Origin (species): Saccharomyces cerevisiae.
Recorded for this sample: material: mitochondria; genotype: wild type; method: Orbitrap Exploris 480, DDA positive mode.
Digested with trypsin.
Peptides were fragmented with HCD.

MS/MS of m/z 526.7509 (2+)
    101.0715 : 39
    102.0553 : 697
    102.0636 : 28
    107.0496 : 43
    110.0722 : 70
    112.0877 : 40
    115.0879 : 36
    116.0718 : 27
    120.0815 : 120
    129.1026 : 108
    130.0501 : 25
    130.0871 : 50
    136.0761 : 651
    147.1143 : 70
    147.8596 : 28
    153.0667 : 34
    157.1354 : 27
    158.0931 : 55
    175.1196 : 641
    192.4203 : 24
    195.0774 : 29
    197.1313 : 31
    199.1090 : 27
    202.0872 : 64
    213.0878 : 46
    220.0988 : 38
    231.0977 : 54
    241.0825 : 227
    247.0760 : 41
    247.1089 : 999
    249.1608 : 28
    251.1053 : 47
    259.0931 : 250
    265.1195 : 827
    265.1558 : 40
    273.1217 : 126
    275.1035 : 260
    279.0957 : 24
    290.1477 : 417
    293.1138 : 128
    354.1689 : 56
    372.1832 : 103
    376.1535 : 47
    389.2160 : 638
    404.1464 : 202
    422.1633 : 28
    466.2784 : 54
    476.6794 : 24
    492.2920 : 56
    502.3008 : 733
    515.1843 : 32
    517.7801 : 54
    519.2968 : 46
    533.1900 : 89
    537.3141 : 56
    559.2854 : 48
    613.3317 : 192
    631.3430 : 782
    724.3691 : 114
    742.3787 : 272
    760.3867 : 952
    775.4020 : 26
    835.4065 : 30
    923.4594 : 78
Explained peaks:
- y1, 175.1196
- y2, 290.1477
- y3, 389.2160
- y4, 502.3008
- y5, 631.3430
- y6, 760.3867
- y7, 923.4594
- b2, 293.1138
- y1-NH3, 158.0931
- y2-NH3, 273.1217
- y5-H2O, 613.3317
- y6-H2O, 742.3787
- b2-H2O, 275.1035
- b3-H2O, 404.1464
- b4-H2O, 533.1900
- a1, 102.0553
- a2, 265.1195
- EE-CO internal, 231.0977
- EE-H2O internal, 241.0825
- EE internal, 259.0931
- imm. R-NH3, 112.0877
- imm. Y, 136.0761
Ranking:
1. EYEELVDR (confidence 0.99)
Mods: none; Chemical formula: C45H69N11O18; Error: +4.8 ppm; Matched intensity: 74%; Protein: ATP synthase assembly factor FMC1, mitochondrial (FMC1, P40491); Location: 122-129; Protein's organism: Saccharomyces cerevisiae; Observed mass: 1051.487 Da; Stretches of unproven order: none